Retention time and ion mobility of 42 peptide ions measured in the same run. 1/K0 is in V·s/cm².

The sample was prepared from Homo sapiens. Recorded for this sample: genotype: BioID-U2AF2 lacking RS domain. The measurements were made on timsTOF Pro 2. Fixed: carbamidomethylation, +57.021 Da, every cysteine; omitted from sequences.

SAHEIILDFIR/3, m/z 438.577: 76.2 min, 1/K0 0.798
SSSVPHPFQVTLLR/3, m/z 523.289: 67.8 min, 1/K0 0.831
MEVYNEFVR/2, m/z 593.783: 61.4 min, 1/K0 0.946
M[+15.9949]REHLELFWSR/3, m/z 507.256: 58.1 min, 1/K0 0.819
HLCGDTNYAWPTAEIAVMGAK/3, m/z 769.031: 77.9 min, 1/K0 1.060
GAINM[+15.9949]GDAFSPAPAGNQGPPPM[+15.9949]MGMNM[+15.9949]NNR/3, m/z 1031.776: 62.7 min, 1/K0 1.045
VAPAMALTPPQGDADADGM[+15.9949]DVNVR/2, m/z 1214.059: 73.1 min, 1/K0 1.293
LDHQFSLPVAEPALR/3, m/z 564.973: 71.8 min, 1/K0 0.838
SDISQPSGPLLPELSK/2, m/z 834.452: 72.8 min, 1/K0 1.100
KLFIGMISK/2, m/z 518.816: 58.2 min, 1/K0 0.889
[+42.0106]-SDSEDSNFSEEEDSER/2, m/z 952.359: 49.1 min, 1/K0 1.123
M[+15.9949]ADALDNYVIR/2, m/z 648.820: 61.1 min, 1/K0 0.977
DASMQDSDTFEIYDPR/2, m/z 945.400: 71.4 min, 1/K0 1.130
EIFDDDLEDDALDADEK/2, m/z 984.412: 77.2 min, 1/K0 1.173
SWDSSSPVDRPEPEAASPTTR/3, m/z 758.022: 49.9 min, 1/K0 0.911
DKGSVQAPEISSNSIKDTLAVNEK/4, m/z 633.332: 61.6 min, 1/K0 0.931
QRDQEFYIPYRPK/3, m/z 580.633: 52.6 min, 1/K0 0.893
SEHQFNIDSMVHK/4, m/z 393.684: 48.3 min, 1/K0 0.745
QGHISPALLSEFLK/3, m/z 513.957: 80.7 min, 1/K0 0.814
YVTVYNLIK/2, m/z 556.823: 71.2 min, 1/K0 0.906
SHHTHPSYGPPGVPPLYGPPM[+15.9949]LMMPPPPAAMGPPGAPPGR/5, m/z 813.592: 82.8 min, 1/K0 0.933
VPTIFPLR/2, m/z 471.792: 72.2 min, 1/K0 0.867
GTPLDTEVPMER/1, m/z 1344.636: 58.6 min, 1/K0 1.422
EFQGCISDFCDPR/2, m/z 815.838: 61.9 min, 1/K0 1.085
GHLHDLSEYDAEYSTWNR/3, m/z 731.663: 58.2 min, 1/K0 0.985
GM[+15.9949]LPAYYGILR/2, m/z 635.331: 71.8 min, 1/K0 0.969
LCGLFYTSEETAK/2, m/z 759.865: 62.5 min, 1/K0 1.036
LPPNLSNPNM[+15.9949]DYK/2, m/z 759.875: 49.7 min, 1/K0 1.041
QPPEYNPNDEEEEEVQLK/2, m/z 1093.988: 57.0 min, 1/K0 1.220
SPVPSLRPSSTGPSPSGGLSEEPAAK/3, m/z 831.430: 56.3 min, 1/K0 0.961
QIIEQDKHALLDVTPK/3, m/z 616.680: 55.7 min, 1/K0 0.936
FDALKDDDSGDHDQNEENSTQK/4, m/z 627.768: 32.2 min, 1/K0 0.909
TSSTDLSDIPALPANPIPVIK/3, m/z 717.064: 91.3 min, 1/K0 0.898
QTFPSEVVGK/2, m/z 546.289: 49.0 min, 1/K0 0.910
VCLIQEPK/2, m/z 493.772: 47.8 min, 1/K0 0.878
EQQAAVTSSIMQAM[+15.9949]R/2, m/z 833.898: 53.2 min, 1/K0 1.079
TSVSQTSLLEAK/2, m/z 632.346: 50.0 min, 1/K0 0.985
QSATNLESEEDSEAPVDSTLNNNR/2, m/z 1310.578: 56.9 min, 1/K0 1.306
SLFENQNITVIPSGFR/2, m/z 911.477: 85.1 min, 1/K0 1.126
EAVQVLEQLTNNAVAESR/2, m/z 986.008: 83.2 min, 1/K0 1.175
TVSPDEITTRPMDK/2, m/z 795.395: 46.0 min, 1/K0 1.082
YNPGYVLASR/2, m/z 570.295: 52.5 min, 1/K0 0.905